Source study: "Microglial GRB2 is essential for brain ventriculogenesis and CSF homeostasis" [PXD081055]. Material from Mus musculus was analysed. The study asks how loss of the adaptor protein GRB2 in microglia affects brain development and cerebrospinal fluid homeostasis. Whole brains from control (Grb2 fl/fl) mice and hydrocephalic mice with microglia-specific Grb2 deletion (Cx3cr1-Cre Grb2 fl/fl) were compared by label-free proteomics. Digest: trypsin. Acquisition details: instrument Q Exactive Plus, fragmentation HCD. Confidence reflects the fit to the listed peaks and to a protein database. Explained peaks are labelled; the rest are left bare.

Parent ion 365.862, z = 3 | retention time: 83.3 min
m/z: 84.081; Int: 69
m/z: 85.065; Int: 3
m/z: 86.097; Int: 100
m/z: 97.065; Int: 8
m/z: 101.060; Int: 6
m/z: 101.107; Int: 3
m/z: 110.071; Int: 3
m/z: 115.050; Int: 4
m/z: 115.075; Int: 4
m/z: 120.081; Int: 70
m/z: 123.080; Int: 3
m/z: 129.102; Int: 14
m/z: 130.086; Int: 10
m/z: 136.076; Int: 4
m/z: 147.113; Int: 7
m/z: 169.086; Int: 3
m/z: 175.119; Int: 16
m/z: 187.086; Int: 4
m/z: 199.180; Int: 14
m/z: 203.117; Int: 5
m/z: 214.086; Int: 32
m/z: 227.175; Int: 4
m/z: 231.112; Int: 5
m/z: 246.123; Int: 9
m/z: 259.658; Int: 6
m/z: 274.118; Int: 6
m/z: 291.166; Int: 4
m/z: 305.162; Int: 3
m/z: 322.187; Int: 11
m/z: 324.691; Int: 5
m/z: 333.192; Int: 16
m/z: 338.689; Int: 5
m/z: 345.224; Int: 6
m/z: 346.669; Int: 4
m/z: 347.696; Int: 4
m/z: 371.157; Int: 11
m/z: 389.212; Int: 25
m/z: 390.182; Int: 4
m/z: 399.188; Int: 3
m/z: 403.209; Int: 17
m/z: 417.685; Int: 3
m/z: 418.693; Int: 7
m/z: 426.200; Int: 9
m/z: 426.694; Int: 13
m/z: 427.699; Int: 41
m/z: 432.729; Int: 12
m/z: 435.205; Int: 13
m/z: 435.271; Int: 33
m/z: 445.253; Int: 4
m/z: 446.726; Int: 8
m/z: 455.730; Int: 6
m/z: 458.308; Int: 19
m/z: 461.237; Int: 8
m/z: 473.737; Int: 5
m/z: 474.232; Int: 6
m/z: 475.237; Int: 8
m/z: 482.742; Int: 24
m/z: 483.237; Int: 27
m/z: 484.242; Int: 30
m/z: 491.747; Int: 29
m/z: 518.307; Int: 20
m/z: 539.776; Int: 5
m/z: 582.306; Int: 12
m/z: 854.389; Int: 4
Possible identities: not identified
Measured neutral mass: 1094.564 Da